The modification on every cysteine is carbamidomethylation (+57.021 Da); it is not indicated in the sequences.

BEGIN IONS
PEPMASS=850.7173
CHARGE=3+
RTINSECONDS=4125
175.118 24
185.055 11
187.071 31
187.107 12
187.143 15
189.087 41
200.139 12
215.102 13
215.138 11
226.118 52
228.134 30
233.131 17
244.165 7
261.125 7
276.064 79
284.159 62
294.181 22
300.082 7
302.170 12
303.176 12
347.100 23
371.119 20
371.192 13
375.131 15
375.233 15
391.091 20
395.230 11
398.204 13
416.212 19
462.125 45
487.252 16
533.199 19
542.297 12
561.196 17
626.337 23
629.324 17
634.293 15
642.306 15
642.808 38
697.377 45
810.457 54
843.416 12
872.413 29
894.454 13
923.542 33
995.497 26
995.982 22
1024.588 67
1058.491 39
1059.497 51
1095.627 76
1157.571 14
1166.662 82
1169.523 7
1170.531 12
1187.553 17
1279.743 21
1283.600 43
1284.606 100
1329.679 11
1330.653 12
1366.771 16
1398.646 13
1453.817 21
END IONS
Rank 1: ADCDVSDSSCSSLAATLLANHSLR (very high)
Mods: only the fixed ones
Elemental formula: C101H168N32O41S2
Share of listed intensity explained: 41%
Taxon: Homo sapiens
Order not fixed by the main ion series: A1-D2, S6-D7, S8-C10, N20-H21, S22-L23
Ion assignments:
- 175.118: y1
- 187.071: b2
- 347.100: b3
- 375.131: internal CDV
- 375.233: y3
- 391.091: internal DCD
- 462.125: b4
- 533.199: a5
- 561.196: b5
- 626.337: y5
- 697.377: y6
- 810.457: y7
- 894.454: y17^2
- 923.542: y8
- 995.497: y19^2
- 1024.588: y9
- 1095.627: y10
- 1166.662: y11
- 1279.743: y12
- 1366.771: y13
- 1453.817: y14

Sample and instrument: Sample origin: Homo sapiens. Experimental condition: clinical group: rheumatoid arthritis; material: CD4+ T cells; treatment: tocilizumab; time: 4 months; method: LC-MS/MS Q Exactive. The peptide ions were fragmented by HCD.